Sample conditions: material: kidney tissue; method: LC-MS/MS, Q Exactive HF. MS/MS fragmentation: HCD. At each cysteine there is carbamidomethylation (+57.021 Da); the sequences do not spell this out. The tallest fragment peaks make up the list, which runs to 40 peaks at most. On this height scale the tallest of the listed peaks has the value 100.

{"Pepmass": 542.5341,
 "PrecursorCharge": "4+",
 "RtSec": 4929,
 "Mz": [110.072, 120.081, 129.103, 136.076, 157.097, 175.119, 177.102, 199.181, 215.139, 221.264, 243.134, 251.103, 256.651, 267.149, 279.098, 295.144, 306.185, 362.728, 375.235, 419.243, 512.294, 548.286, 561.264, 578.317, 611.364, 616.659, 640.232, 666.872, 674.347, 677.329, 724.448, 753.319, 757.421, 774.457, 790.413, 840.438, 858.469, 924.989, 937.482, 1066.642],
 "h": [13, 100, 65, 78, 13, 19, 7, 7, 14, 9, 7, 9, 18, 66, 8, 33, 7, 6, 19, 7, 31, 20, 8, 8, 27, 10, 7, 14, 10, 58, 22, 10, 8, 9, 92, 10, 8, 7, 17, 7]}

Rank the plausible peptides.
GVYDGTEIHEASAILVHLSR
Match confidence: 99%

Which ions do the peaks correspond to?
110.072 -> immonium H, 129.103 -> a2, 136.076 -> immonium Y, 157.097 -> b2, 175.119 -> y1, 215.139 -> int EI-CO, 243.134 -> int EI, 251.103 -> int YD-CO, 256.651 -> y4++, 279.098 -> int YD, 306.185 -> y5++, 362.728 -> y6++, 375.235 -> y3, 512.294 -> y4, 578.317 -> y16+++, 611.364 -> y5, 616.659 -> y17+++, 666.872 -> y12++, 724.448 -> y6, 1066.642 -> y10